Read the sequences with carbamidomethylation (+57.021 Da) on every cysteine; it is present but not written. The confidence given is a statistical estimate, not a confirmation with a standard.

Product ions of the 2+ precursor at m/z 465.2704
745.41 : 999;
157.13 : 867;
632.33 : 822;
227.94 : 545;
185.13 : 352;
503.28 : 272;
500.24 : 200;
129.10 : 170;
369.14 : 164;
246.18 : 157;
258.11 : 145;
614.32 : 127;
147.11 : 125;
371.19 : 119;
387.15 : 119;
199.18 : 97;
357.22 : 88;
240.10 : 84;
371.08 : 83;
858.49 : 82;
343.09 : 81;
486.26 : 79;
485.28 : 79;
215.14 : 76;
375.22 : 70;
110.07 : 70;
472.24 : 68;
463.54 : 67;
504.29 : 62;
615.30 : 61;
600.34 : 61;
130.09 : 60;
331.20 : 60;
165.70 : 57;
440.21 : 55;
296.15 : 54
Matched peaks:
147.11 y1 +K
246.18 y2 +V
375.22 y3 +E
503.28 y4 +Q
632.33 y5 +E
745.41 y6 +I
858.49 y7 +L
185.13 b2 +AL
129.10 y1-H2O
130.09 y1-NH3
485.28 y4-H2O
486.26 y4-NH3
614.32 y5-H2O
615.30 y5-NH3
157.13 a2
240.10 int EQ-H2O
258.11 int EQ
369.14 int EQE-H2O
371.19 int IEQ
387.15 int EQE
500.24 int IEQE
Proposed peptide: ALIEQEVK [0.99]
Formula: C41H72N10O14; Calculated mass: 928.5229 Da; Share of listed intensity explained: 77%; Measured neutral mass: 928.526 Da; Order not shown by the fragments: none

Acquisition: The study covers Mus musculus and Heterocephalus glaber. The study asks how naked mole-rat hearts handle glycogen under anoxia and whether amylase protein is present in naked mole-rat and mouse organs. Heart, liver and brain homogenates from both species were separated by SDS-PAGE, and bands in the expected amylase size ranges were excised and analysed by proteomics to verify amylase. Conditions of this sample: extract: in-gel tryptic digest. Proteins were digested with trypsin. The mass spectrometer used was Orbitrap Exploris 480, with HCD as the fragmentation method.